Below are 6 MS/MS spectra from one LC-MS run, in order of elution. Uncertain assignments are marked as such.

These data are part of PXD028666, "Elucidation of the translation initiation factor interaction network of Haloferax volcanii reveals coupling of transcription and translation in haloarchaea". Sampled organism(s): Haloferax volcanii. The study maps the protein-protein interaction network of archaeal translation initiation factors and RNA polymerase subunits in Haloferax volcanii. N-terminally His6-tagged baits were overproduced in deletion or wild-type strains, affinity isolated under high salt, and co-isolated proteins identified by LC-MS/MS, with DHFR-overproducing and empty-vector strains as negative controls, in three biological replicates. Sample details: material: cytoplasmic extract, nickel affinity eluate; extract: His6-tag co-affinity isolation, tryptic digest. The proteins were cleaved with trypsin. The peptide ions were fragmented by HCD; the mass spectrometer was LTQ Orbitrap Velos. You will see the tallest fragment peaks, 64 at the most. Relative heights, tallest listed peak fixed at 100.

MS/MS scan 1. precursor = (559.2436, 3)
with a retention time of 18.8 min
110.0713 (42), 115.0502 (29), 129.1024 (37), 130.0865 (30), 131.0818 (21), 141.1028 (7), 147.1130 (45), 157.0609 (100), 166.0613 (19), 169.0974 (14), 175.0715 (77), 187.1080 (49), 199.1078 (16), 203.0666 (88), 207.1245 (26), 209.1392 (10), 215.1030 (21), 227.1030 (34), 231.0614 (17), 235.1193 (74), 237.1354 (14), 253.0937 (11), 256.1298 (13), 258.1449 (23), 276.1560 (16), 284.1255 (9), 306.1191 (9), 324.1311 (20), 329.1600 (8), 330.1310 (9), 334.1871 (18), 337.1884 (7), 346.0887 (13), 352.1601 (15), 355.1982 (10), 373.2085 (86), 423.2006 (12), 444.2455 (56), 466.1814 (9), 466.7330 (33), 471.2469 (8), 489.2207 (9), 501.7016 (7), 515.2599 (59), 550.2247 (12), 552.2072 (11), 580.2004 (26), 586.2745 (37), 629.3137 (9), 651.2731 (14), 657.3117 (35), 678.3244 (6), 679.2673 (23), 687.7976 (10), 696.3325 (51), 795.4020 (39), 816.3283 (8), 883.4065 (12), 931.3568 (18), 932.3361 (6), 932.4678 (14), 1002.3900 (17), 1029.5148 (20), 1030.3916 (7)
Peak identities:
  203.0666 b(2)
  373.2085 y(3)
  175.0715 a(2)
  235.1193 internal-PH
  515.2599 y(9)²⁺
  444.2455 y(4)
  696.3325 y(6)
  187.1080 y(3)²⁺
  147.1130 y(1)
  110.0713 immonium H
  795.4020 y(7)
  586.2745 internal-PHVHD
  129.1024 y(1)-H2O
  657.3117 internal-PHVHDA
  227.1030 internal-PE
  466.7330 y(8)²⁺
  130.0865 y(1)-NH3
  207.1245 internal-PH-CO
  258.1449 y(2)-H2O
  215.1030 internal-DV
  1029.5148 y(9)
  324.1311 internal-HDA
  334.1871 internal-PHV
  231.0614 internal-DD
  199.1078 internal-PE-CO
  276.1560 y(2)
  352.1601 internal-VHD
  169.0974 internal-AP
  932.4678 y(8)
  237.1354 internal-HV
  346.0887 internal-DDD
  423.2006 internal-VHDA
  550.2247 b(10)-H2O²⁺
  253.0937 internal-HD
  687.7976 y(12)²⁺
  209.1392 internal-HV-CO
  355.1982 y(3)-H2O
  489.2207 internal-HVHD
  284.1255 b(3)-H2O
  330.1310 internal-DVD
  471.2469 internal-PHVH
  141.1028 internal-AP-CO
  678.3244 y(6)-H2O
Candidates:
  SDVDDDPHVHDAPEK: 99%
Mods: none | Share of listed intensity explained: 77% | Cleavages seen: 10 of 14 | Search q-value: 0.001 | Residues whose order the peaks leave open: S1-D2, H10-D11

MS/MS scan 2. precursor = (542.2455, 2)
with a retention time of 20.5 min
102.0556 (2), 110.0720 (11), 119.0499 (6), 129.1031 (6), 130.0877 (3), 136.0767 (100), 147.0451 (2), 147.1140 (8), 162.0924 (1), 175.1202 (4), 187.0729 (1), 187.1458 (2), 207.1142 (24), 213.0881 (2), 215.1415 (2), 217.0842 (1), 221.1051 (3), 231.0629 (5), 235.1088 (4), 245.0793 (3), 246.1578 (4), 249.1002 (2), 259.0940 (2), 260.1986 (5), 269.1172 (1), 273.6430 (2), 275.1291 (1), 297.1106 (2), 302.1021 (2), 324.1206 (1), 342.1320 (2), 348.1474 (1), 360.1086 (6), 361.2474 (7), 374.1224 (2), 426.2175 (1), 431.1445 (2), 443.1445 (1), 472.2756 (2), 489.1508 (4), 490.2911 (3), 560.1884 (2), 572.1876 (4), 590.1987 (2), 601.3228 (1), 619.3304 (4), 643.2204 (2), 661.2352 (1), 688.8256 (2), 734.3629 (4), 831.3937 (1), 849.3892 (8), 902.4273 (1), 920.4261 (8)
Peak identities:
  136.0767 immonium Y
  207.1142 a(2)
  849.3892 y(7)
  920.4261 y(8)
  147.1140 y(1)
  361.2474 y(3)
  360.1086 internal-DDE
  129.1031 y(1)-H2O
  260.1986 y(2)
  231.0629 internal-DD
  734.3629 y(6)
  619.3304 y(5)
  235.1088 b(2)
  489.1508 internal-DDEE
  245.0793 internal-DE
  130.0877 y(1)-NH3
  490.2911 y(4)
  259.0940 internal-EE
  302.1021 internal-ADD
  374.1224 internal-DEE
  187.1458 internal-TL-CO
  472.2756 y(4)-H2O
  431.1445 internal-ADDE
  102.0556 immonium E
  215.1415 internal-TL
  601.3228 y(5)-H2O
  187.0729 internal-AD
  217.0842 internal-DE-CO
Candidates:
  YADDEETLK: 99%
Mods: none | Share of listed intensity explained: 78% | Cleavages seen: 8 of 8 | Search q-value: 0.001 | Residues whose order the peaks leave open: none

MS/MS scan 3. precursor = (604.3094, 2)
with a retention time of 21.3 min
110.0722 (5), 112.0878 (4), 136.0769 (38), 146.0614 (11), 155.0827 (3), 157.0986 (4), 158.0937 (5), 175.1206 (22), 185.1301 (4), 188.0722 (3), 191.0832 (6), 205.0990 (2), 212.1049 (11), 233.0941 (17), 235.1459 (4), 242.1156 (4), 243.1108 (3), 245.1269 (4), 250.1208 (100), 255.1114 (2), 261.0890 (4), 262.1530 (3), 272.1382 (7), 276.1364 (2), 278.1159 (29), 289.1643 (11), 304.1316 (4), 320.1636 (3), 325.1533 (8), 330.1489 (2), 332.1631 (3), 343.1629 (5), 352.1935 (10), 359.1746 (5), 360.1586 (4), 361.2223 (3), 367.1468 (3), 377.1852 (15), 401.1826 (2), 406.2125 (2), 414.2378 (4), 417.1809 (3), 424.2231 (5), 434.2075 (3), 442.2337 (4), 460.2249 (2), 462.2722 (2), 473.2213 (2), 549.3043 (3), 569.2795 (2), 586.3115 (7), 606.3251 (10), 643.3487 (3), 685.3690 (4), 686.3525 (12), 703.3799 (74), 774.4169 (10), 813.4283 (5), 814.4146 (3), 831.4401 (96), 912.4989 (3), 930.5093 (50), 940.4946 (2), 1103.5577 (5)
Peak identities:
  250.1208 a(2)
  831.4401 y(9)
  703.3799 y(7)
  930.5093 y(10)
  136.0769 immonium Y
  278.1159 b(2)
  175.1206 y(1)
  377.1852 b(3)
  686.3525 y(7)-NH3
  606.3251 y(6)
  774.4169 y(8)
  352.1935 y(7)²⁺
  158.0937 y(1)-NH3
  359.1746 b(3)-H2O
  343.1629 internal-PGST
  813.4283 y(9)-H2O
  685.3690 y(7)-H2O
  242.1156 internal-PGS
  360.1586 b(3)-NH3
  157.0986 internal-VG
  442.2337 internal-PGSTV
  261.0890 b(2)-NH3
  245.1269 y(2)-NH3
  112.0878 immonium R-NH3
  549.3043 y(5)
  814.4146 y(9)-NH3
  262.1530 y(2)
  361.2223 y(3)
  912.4989 y(10)-H2O
  320.1636 internal-YVG
  155.0827 internal-PG
  434.2075 b(4)
  417.1809 b(4)-NH3
  406.2125 a(4)
  462.2722 y(4)
Candidates:
  NYVGAPGSTVSR: 99%
Mods: none | Share of listed intensity explained: 79% | Cleavages seen: 10 of 11 | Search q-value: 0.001 | Residues whose order the peaks leave open: N1-Y2

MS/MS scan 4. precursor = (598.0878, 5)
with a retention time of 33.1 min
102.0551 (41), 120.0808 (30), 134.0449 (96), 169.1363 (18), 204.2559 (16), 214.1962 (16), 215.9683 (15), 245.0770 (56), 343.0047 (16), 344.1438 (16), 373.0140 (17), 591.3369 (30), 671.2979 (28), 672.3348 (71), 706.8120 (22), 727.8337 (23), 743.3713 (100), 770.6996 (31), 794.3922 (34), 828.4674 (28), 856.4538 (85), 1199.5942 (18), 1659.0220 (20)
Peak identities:
  743.3713 b(7)
  134.0449 y(1)
  856.4538 b(8)
  672.3348 b(6)
  245.0770 y(2)-H2O
  102.0551 immonium E
  794.3922 b(22)³⁺
  770.6996 b(21)³⁺
  120.0808 immonium F
  1199.5942 b(11)
  344.1438 y(3)-H2O
Candidates:
  LREGTDALLDDLGEAHHTLHDAFPVED: 90%
Mods: none | Share of listed intensity explained: 70% | Cleavages seen: 7 of 26 | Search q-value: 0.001 | Residues whose order the peaks leave open: L1-D6, L9-D11, L12-D21, F23-E26

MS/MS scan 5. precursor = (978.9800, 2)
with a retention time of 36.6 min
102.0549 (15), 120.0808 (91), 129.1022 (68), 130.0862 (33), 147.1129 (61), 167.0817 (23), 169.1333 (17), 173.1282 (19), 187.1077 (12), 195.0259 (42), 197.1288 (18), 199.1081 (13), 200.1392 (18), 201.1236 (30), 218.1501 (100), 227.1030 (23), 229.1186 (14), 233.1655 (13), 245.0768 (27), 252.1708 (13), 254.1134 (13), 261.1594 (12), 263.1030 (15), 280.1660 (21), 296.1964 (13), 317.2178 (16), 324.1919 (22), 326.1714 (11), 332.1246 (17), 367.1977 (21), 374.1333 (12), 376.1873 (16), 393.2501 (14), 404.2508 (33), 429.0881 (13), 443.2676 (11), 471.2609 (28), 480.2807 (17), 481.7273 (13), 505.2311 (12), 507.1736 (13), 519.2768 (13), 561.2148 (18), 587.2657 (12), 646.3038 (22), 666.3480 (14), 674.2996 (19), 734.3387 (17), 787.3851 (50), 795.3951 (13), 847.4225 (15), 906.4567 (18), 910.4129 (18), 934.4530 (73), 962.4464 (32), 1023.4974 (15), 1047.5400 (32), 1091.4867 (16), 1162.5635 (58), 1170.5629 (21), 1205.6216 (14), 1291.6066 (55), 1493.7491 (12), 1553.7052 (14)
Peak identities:
  120.0808 immonium F
  934.4530 y(16)-H2O²⁺
  129.1022 y(1)-H2O
  147.1129 y(1)
  130.0862 y(1)-NH3
  734.3387 b(7)-H2O
  102.0549 immonium E
  1205.6216 y(10)
Candidates:
  AEPEPVEPLVEWSAFEK: 60%
  other: 40%

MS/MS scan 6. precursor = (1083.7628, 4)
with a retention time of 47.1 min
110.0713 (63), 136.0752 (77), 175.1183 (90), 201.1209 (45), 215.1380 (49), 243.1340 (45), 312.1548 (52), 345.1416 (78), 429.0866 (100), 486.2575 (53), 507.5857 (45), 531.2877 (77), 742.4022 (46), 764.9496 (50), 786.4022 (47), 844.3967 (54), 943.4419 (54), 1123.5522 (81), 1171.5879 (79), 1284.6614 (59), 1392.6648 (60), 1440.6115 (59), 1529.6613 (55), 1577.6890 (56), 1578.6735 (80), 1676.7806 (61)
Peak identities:
  175.1183 y(1)
  1123.5522 y(10)
  1171.5879 b(11)
  345.1416 internal-SEQ
  531.2877 y(5)
  136.0752 immonium Y
  110.0713 immonium H
  1676.7806 y(15)
  1284.6614 b(12)
  1577.6890 y(14)
  844.3967 b(8)
  312.1548 b(3)-H2O
  215.1380 a(2)
  243.1340 b(2)
  201.1209 internal-VT
Candidates:
  LESEQVTGVLDLILSEM(+15.99)ADAYAAGYVHADMSEYNVAVGER: 50%
  LESEQVTGVLDLILSEMADAYAAGYVHADM(+15.99)SEYNVAVGER: 10%
  other: 40%